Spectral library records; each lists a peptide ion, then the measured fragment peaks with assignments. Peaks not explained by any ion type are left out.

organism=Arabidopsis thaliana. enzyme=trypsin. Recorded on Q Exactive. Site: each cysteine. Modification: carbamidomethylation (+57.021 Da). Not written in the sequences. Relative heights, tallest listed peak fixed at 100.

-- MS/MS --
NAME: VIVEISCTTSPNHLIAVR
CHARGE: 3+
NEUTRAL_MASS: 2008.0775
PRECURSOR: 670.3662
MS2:
185.164(100) <a2>; 919.548(87) <y8>; 213.160(76) <b2>; 229.119(56) <int(VE)>; 1006.581(55) <y9>;
345.222(35) <y3>; 1107.620(31) <y10>; 201.123(27) <int(IS)>; 175.119(18) <y1>; 342.201(18) <int(IVE)>;
1208.674(17) <y11>; 173.127(17) <int(IS-28)>; 898.965(16) <y16^2>; 503.796(13) <y9^2>; 728.374(13) <y13^2>;
708.444(12) <y6>; 441.273(12) <b4>; 1455.732(11) <y13>; 604.842(8) <y11^2>; 458.306(7) <y4>;
215.140(7) <int(EI-28)>; 243.132(6) <int(EI)>; 460.276(6) <y8^2>
Confidence in the match: 0.99